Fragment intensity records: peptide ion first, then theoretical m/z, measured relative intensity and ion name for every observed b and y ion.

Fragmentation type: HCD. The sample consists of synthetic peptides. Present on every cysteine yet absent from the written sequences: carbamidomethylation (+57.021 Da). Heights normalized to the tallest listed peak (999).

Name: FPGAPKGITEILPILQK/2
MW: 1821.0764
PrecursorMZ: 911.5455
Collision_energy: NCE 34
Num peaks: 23
147.113 314 y1
245.128 174 b2
275.171 349 y2
302.150 349 b3
373.187 279 b4
388.255 604 y3
556.311 221 b11++
598.392 999 y5
612.853 128 b12++
661.379 151 b13++
711.476 174 y6
725.456 174 y13++
768.440 139 b8
789.485 70 y15++
838.011 186 y16++
838.493 151 b16++
998.531 232 b10
1054.651 93 y9
1111.615 418 b11
1224.699 779 b12
1434.836 105 b14
1449.904 186 y13
1520.941 70 y14

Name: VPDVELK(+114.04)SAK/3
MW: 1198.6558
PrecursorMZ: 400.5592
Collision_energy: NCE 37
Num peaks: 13
147.113 619 y1
197.128 110 b2
218.150 310 y2
305.182 999 y3
312.155 789 b3
411.224 110 b4
540.266 80 b5
547.320 450 y4
653.350 20 b6
660.404 250 y5
789.446 220 y6
888.515 110 y7
1003.542 130 y8

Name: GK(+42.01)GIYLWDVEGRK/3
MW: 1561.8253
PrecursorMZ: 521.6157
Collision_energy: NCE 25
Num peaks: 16
147.113 10 y1
228.134 120 b2
285.156 40 b3
360.235 10 y3
445.230 30 y7++
489.278 50 y4
501.772 30 y8++
561.303 10 b5
583.304 160 y9++
588.346 40 y5
639.846 80 y10++
668.356 999 y11++
674.387 40 b6
703.373 80 y6
889.453 70 y7
1002.537 10 y8

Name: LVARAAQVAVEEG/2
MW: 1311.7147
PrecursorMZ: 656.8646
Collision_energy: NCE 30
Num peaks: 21
205.082 160 y2
213.160 40 b2
284.197 10 b3
334.124 190 y3
355.719 150 b7++
405.253 539 b8++
433.193 60 y4
440.298 30 b4
440.772 639 b9++
490.306 130 b10++
504.230 30 y5
511.335 30 b5
554.827 40 b11++
582.372 80 b6
603.298 10 y6
710.431 300 b7
809.499 460 b8
880.536 999 b9
979.605 829 b10
1100.569 50 y11
1108.647 460 b11

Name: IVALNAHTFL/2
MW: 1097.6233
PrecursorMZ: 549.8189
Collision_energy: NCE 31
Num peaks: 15
132.102 50 y1
213.160 879 b2
279.170 40 y2
284.197 290 b3
380.218 10 y3
443.743 20 y8++
493.277 50 y9++
517.277 200 y4
588.314 90 y5
702.357 190 y6
815.441 190 y7
820.468 20 b8
886.478 999 y8
967.536 40 b9
985.547 180 y9

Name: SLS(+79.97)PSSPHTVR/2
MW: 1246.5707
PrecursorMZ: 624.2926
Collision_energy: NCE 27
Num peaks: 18
175.119 160 y1
201.123 200 b2
274.187 50 y2
305.177 20 y5++
348.693 80 y6++
368.122 280 b3
375.235 110 y3
392.209 40 y7++
440.735 699 y8++
512.294 60 y4
524.235 320 y9++
580.777 20 y10++
609.347 500 y5
696.379 340 y6
783.411 150 y7
873.350 20 b8
880.464 999 y8
1047.462 70 y9

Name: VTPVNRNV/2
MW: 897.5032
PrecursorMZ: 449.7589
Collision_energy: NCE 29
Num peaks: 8
201.123 190 b2
349.701 969 y6++
388.230 20 y3
400.225 50 y7++
502.273 470 y4
601.342 330 y5
698.394 999 y6
799.442 30 y7

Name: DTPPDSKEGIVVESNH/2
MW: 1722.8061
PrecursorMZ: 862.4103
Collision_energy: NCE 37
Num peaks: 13
156.077 999 y1
217.082 60 b2
270.120 200 y2
357.152 240 y3
486.194 170 y4
556.291 40 y10++
585.263 180 y5
599.807 50 y11++
684.331 120 y6
705.847 140 y13++
754.373 320 y14++
854.437 120 y8
1111.574 50 y10

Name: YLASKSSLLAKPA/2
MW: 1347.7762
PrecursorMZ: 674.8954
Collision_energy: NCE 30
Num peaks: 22
187.108 999 y2
277.155 170 b2
315.203 100 y3
348.192 50 b3
386.240 30 y4
435.224 20 b4
501.303 20 y10++
536.822 80 y11++
563.319 30 b5
581.845 20 b11++
593.364 40 y12++
630.372 60 b12++
650.351 30 b6
737.383 20 b7
786.472 50 y8
850.467 90 b8
914.567 20 y9
963.551 140 b9
1001.599 40 y10
1034.588 250 b10
1072.636 70 y11
1162.683 200 b11

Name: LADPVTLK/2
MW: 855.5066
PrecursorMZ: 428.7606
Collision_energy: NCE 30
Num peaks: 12
147.113 110 y1
185.128 310 b2
260.197 60 y2
279.186 60 y5++
300.155 110 b3
336.700 10 y6++
361.245 250 y3
460.313 80 y4
557.366 999 y5
597.324 30 b6
672.393 579 y6
743.430 509 y7

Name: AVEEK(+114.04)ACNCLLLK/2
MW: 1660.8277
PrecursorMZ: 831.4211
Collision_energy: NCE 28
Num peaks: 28
147.113 280 y1
171.113 270 b2
260.197 410 y2
300.155 160 b3
373.281 230 y3
429.198 110 b4
486.365 80 y4
617.326 270 y9++
645.284 50 b10++
646.396 120 y5
671.336 260 b5
681.847 260 y10++
701.826 50 b11++
742.373 150 b6
746.368 410 y11++
760.439 200 y6
795.903 60 y12++
902.404 50 b7
920.469 519 y7
991.506 999 y8
1016.447 30 b8
1176.477 30 b9
1233.644 260 y9
1289.561 100 b10
1362.687 140 y10
1402.645 140 b11
1491.729 130 y11
1515.729 90 b12